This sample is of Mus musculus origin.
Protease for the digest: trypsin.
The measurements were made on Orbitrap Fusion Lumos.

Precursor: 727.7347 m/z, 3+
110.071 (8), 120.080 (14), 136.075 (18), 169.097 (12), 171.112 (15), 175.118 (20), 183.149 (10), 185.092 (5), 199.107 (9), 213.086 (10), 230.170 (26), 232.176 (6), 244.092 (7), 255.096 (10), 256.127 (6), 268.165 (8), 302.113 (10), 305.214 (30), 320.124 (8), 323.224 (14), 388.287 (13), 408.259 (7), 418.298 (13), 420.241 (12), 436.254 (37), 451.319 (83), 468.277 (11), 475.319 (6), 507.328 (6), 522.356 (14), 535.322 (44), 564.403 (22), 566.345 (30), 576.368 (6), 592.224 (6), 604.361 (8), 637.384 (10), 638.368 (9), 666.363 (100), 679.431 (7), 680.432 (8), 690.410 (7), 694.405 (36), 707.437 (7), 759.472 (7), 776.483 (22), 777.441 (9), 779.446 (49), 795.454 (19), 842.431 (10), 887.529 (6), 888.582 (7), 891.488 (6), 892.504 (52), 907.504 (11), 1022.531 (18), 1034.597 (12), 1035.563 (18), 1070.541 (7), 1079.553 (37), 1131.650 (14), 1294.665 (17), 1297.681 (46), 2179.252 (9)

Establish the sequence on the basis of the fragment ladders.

A precursor at m/z 727.7347 with charge 3+ means a neutral mass of 2180.182 Da.

For the y series, read from the C-terminus and start from water plus a proton (19.018):
y1 451.319: +432.301 = K(+304.21)
y2 566.345: +115.026 = D
y3 637.384: +71.039 = A
y4 694.405: +57.021 = G
y5 795.454: +101.049 = T
y6 892.504: +97.050 = P
Delta mass, final y ion to intact peptide (MH+): 1288.69 = a gap, not read here

b ladder from the N-terminus, baseline proton = 1.007:
b1 436.254: +435.247 = M with the terminal +304.21
b2 535.322: +99.068 = V
b3 666.363: +131.041 = M
b4 779.446: +113.083 = L/I
b5 907.504: +128.058 = Q
b6 1022.531: +115.027 = D
b7 1079.553: +57.022 = G

Given the precursor mass, the b ion at 1079.553 and the y ion at 892.504 break bonds that are 210.14 apart: a gap, perhaps L/I + P

These steps get as far as [TMTpro]-MVMLQDG{210.14}PTGADK[TMTpro], leaving the gaps open. Any L could be I.

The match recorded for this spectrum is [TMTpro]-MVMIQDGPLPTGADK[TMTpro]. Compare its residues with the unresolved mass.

210.14: PL, 210.137 by calculation
The whole peptide comes to 2180.183 Da, against 2180.182 measured.

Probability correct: 0.99
Labelled peaks:
171.112: int(PT-28)
199.107: int(PT)
244.092: int(QD)
256.127: int(PTG)
268.165: int(GPL)
305.214: cleaved tag
408.259: a1
436.254: b1
451.319: y1
507.328: a2
535.322: b2
566.345: y2
637.384: y3
638.368: a3
666.363: b3
694.405: y4
777.441: y5-18
779.446: b4
795.454: y5
892.504: y6
907.504: b5
1022.531: b6
1079.553: b7